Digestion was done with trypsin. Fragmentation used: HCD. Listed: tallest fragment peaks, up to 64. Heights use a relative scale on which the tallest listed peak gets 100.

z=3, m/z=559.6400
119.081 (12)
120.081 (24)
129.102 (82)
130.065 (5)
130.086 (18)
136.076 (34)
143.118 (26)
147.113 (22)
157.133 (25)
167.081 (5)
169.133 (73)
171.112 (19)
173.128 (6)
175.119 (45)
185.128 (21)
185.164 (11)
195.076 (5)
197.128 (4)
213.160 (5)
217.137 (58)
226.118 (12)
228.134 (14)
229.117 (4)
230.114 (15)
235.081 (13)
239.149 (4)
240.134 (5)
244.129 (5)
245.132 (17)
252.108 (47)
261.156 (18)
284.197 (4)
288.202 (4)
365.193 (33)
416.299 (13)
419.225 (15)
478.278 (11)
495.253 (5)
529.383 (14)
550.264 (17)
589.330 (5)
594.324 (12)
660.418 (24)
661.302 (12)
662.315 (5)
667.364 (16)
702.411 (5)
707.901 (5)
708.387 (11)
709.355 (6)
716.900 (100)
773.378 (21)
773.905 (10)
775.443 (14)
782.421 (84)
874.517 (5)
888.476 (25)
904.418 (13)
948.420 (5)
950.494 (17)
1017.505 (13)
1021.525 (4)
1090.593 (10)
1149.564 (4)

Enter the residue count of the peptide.
Length: 14 residues.

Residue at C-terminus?
R (arginine).

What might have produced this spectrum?
IMVSRSEVDMLKIR, strong, 90%

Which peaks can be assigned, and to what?
175.119 -> y1, 217.137 -> a2, 245.132 -> b2, 288.202 -> y2, 416.299 -> y3, 529.383 -> y4, 660.418 -> y5, 667.364 -> y11++, 707.901 -> y12-H2O++, 708.387 -> y12-NH3++, 716.900 -> y12++, 773.905 -> y13-NH3++, 775.443 -> y6, 782.421 -> y13++, 874.517 -> y7, 1017.505 -> b9, 1090.593 -> y9

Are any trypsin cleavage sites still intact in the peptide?
Cleavage was missed after R5 and K12, for a total of 2.

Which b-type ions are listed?
b2 and b9.

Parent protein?
Annexin A2 (ANXA2, P07355), residues 291 to 304 (not unique: other genes encoding it, 1).